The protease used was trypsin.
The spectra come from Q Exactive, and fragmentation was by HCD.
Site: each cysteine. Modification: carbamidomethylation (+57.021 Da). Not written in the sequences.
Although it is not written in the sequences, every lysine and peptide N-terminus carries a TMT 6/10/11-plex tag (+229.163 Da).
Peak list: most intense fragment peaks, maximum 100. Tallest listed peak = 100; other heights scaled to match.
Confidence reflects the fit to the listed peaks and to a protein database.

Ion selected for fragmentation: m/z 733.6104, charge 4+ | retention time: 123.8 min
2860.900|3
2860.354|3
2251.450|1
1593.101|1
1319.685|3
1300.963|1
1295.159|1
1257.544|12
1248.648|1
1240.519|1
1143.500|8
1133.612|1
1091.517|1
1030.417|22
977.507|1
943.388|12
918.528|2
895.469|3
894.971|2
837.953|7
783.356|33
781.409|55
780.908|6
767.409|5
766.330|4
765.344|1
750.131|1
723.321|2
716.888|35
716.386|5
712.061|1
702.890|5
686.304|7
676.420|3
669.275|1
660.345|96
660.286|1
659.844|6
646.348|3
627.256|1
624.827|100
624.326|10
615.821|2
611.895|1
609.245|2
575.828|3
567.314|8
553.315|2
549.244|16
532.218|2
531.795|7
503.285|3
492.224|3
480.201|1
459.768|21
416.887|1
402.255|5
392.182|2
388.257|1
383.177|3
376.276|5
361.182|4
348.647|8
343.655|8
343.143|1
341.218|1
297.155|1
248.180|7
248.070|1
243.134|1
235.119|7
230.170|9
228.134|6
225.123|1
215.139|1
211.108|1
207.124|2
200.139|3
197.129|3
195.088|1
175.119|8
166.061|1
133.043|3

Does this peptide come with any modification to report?
No, there is none to report.

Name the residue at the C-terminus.
Arginine, symbol R.

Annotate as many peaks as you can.
133.043 imm C(cam), 175.119 y1, 195.088 HG internal, 200.139 LN-CO internal, 207.124 PH-CO internal, 215.139 LE-CO internal, 225.123 LE-H2O internal, 228.134 LN internal, 230.170 cleaved tag, 235.119 PH internal, 243.134 LE internal, 248.070 SC internal, 341.218 LNL internal, 343.655 y6++, 361.182 y3, 383.177 y7-H2O++, 392.182 y7++, 402.255 b3++, 459.768 b4++, 480.201 PHGMG internal, 492.224 y4, 503.285 b5++, 531.795 b6++, 532.218 y5-NH3, 549.244 y5, 567.314 b7++, 609.245 PHGMGE internal, 615.821 b8-H2O++, 624.827 b8++, 660.345 b9++, 669.275 y6-NH3, 686.304 y6, 716.888 b10++, 765.344 y7-H2O, 766.330 y7-NH3, 781.409 b11++, 783.356 y7, 837.953 b12++, 894.971 b13++, 895.469 b13++ iso1, 918.528 b4, 943.388 y8, 1030.417 y9, 1133.612 b7, 1143.500 y10, 1240.519 y11-NH3, 1248.648 b8, 1257.544 y11, 1319.685 b9

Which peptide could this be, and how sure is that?
- KSEDSGADALELNLSCPHGMGER, probability 0.99